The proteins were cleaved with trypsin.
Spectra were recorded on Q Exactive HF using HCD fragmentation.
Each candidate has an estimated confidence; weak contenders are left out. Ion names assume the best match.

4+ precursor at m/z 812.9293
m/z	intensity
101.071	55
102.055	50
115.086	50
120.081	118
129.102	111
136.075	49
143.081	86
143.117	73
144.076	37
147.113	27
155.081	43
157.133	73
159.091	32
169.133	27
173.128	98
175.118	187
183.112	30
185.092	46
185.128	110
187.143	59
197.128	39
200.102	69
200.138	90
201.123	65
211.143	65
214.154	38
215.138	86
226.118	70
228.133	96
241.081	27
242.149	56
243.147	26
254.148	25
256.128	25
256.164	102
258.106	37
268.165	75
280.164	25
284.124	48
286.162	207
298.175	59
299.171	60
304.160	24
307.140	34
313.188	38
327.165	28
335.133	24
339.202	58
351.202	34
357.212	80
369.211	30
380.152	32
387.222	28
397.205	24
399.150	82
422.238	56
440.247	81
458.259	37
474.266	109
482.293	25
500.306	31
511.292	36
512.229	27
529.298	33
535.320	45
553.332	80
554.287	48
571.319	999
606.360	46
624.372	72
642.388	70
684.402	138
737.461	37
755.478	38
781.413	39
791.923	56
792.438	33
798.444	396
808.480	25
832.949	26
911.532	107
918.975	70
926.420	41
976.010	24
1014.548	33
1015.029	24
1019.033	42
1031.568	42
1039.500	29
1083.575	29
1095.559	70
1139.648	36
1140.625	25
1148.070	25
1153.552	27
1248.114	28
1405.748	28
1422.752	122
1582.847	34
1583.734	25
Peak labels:
ion	m/z
y1 +R	175.118
y2 +E	304.160
y4 +GL	474.266
y5 +P	571.319
y5²⁺	286.162
y6 +L	684.402
y7 +N	798.444
y8 +L	911.532
y10 +DL	1139.648
y13 +PAD	1422.752
y15²⁺ +NK	832.949
y17²⁺ +GD	918.975
y19²⁺ +SL	1019.033
y21²⁺ +EE	1148.070
b2 +AA	143.081
b3 +L	256.164
b4 +T	357.212
b5 +T	458.259
y5-NH3	554.287
y7-NH3	781.413
b4-H2O	339.202
b5-H2O	440.247
b6-H2O	553.332
b7-H2O	624.372
b8-H2O	737.461
a2	115.086
prec³⁺	1083.575
int PG	155.081
int AL-CO	157.133
int SL-CO	173.128
int SL-H2O	183.112
int AL	185.128
int LT-CO	187.143
int LT-H2O	197.128
int AQ	200.102
int LN-CO	200.138
int SL	201.123
int LP	211.143
int LT	215.138
int LN	228.133
int QE	258.106
int LPG	268.165
int PAD	284.124
int LAQ	313.188
int ALTT	387.222
int PGLE	397.205
int PADD	399.150
immonium Q	101.071
immonium E	102.055
Suggested sequence: AALTTLALAQEESLGDNKPADDLLNLPGLER - 99%
Modifications: none
Molecular formula: C140H234N38O50
Matched intensity: 69%
Bond coverage: 17 of 30
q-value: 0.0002
Residues the ladder does not order: L6-Q10, S13-L14, G15-D16, N17-K18, P19-D21, D22-L23, G28-L29